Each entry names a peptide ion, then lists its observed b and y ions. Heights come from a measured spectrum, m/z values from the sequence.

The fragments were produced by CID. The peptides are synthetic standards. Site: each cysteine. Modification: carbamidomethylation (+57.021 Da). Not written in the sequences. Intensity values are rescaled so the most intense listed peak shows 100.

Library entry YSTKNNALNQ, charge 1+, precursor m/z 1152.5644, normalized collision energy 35
445.241	1	y4
480.245	2	b4
559.283	3	y5
594.288	14	b5
673.326	10	y6
708.331	15	b6
779.368	34	b7
801.421	17	y7
892.452	70	b8
902.469	29	y8
989.501	31	y9
1006.495	100	b9

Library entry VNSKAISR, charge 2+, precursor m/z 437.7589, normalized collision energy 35
175.119	14	y1
214.119	13	b2
215.126	2	b4 2+
262.151	17	y2
287.687	2	y5 2+
301.151	9	b3
331.203	19	y6 2+
375.235	17	y3
388.225	41	y7 2+
429.246	100	b4
446.272	40	y4
500.283	4	b5
574.367	16	y5
613.367	3	b6
661.399	38	y6
700.399	6	b7
775.442	2	y7

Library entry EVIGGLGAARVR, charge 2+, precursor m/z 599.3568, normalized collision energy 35
175.119	11	y1
229.118	10	b2
274.187	8	y2
315.196	3	y6 2+
342.202	3	b3
371.738	7	y7 2+
399.224	4	b4
400.248	8	y8 2+
428.759	21	y9 2+
430.288	3	y3
456.245	5	b5
462.767	3	b10 2+
485.301	28	y10 2+
501.326	6	y4
512.301	2	b11 2+
534.835	100	y11 2+
569.329	19	b6
572.363	7	y5
629.384	20	y6
697.388	1	b8
742.468	7	y7
799.490	9	y8
856.511	17	y9
924.526	12	b10
969.595	8	y10
1023.595	25	b11

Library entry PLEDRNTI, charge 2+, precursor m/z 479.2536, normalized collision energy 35
211.144	22	b2
233.150	4	y2
340.187	10	b3
347.193	6	y3
363.182	9	b6 2+
374.185	5	y6 2+
413.706	52	b7 2+
430.727	6	y7 2+
455.214	14	b4
503.294	10	y4
611.315	4	b5
618.321	26	y5
725.358	7	b6
747.363	100	y6
826.405	7	b7
860.447	21	y7

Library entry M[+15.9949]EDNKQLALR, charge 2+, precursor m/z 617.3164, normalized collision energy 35
277.085	13	b2
288.203	13	y2
359.240	40	y3
392.112	20	b3
421.764	27	y7 2+
472.324	47	y4
473.719	13	b8 2+
479.277	27	y8 2+
506.155	13	b4
600.383	100	y5
728.478	27	y6
762.309	7	b6
842.521	53	y7
875.393	13	b7
946.430	7	b8
957.548	33	y8
1059.514	13	b9

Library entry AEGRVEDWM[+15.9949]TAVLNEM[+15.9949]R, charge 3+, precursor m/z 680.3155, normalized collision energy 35
201.087	3	b2
226.102	2	y3 2+
258.108	7	b3
322.154	14	y2
339.666	5	y5 2+
379.177	2	b7 2+
389.200	6	y6 2+
414.210	5	b4
424.718	3	y7 2+
451.197	18	y3
472.217	7	b8 2+
475.242	10	y8 2+
513.278	8	b5
545.735	30	b9 2+
548.760	12	y9 2+
565.240	100	y4
596.259	18	b10 2+
631.777	64	b11 2+
642.321	19	b6
699.313	6	y11 2+
737.853	32	b13 2+
757.348	20	b7
763.834	2	y12 2+
777.392	86	y6
794.875	19	b14 2+
813.369	1	y13 2+
848.429	26	y7
859.396	16	b15 2+
891.419	2	y14 2+
919.930	7	y15 2+
932.914	12	b16 2+
943.427	11	b8
949.477	22	y8
1090.462	5	b9
1096.513	1	y9
1191.510	2	b10
1262.547	5	b11
1361.615	2	b12

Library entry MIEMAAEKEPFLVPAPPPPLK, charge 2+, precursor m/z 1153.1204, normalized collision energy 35
357.250	1	y3
374.174	2	b3
454.302	11	y4
551.355	8	y5
576.252	3	b5
647.289	5	b6
648.408	48	y6
719.445	1	y7
765.458	2	y14 2+
776.332	13	b7
816.498	40	y8
829.979	1	y15 2+
865.498	2	y16 2+
901.017	3	y17 2+
904.427	5	b8
915.566	19	y9
966.537	9	y18 2+
1028.650	4	y10
1031.058	4	y19 2+
1033.469	54	b9
1087.600	2	y20 2+
1130.522	2	b10
1175.719	3	y11
1272.771	100	y12
1277.590	2	b11
1390.675	9	b12
1401.814	41	y13
1489.743	31	b13
1529.909	21	y14
1586.796	1	b14
1657.833	20	b15
1658.952	25	y15
1729.989	6	y16
1754.886	4	b16
1801.026	3	y17

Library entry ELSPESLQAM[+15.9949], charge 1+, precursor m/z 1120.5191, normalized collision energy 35
365.149	8	y3
427.219	3	b4
478.233	8	y4
556.261	3	b5
565.265	13	y5
643.293	4	b6
694.308	1	y6
756.377	18	b7
791.360	100	y7
878.392	45	y8
884.436	33	b8
955.473	53	b9